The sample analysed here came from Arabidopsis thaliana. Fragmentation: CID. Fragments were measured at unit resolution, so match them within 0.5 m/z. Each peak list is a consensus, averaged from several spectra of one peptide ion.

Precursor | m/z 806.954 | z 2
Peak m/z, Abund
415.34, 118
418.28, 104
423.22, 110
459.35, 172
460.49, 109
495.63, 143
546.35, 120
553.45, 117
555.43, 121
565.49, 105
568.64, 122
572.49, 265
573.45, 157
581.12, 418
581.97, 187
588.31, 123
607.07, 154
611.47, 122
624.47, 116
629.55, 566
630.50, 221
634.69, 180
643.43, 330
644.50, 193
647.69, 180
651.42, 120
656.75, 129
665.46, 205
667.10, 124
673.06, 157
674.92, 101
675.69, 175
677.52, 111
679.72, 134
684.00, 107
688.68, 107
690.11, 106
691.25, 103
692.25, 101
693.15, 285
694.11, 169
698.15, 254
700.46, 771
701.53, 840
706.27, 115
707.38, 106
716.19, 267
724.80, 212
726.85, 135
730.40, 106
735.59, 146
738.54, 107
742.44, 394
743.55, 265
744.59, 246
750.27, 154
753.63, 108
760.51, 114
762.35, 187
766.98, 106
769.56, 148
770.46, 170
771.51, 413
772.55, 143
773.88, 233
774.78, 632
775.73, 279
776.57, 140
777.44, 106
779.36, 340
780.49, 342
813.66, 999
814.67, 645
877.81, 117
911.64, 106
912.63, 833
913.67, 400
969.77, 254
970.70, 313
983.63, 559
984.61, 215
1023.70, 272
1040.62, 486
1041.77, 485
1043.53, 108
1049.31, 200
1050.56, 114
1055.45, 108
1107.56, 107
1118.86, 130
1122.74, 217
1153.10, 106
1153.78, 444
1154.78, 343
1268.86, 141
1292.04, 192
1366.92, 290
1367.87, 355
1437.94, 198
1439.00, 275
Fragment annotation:
  459.35 y4
  572.49 y5 +L
  629.55 y6 +G
  700.46 y7 +A
  813.66 y8 +I
  912.63 y9 +V
  969.77 y10 +G
  1040.62 y11 +A
  656.75 y13++ +K(me2)D
  742.44 y15++ +AT
  573.45 b5
  644.50 b6 +A
  701.53 b7 +G
  1268.86 b13
  1367.87 b14 +V
  1439.00 b15 +A
  611.47 y6-H2O
  555.43 b5-H2O or y5-NH3
  1023.70 b11-H2O or y11-NH3
  630.50 y6 isotope
  814.67 y8 isotope
Call: Q(deam)ATK(me2)DAGVIAGLNVAR
Match probability: 98%
Other contenders: n/a
Chemical formula: C69H121N21O23 | Calculated monoisotopic mass: 1611.8944 Da | Share of listed intensity explained: 35% | Cleavages seen: 13 of 15 | Order not shown by the fragments: A2-T3, K4-D5